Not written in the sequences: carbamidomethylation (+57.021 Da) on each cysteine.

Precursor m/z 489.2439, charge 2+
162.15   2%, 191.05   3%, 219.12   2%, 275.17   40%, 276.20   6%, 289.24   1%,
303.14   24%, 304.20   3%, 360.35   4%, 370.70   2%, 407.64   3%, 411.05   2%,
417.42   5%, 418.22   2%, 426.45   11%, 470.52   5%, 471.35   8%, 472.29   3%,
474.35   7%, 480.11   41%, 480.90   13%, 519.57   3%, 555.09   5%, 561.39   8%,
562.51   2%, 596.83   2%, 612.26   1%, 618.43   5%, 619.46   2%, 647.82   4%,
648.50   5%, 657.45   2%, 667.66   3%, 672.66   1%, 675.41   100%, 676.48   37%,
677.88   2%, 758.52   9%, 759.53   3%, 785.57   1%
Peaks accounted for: a2 (275.17), y3 (289.24), b2 (303.14), y6 (474.35), precursor-H2O++ (480.11), y9-H2O (657.45), y9 (675.41), y9 iso1 (676.48)
Best candidate: [Delta:H(2)C(2)]-YLGGSGGAGGR - 0.60; alternatively something unlisted - 0.40
Measured neutral mass: 976.473 Da

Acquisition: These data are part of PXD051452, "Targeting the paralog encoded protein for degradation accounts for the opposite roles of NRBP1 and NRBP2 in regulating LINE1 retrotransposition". The analysed material came from Homo sapiens. The peptides result from digestion with trypsin. Expect fragment mass errors of up to 0.5 m/z.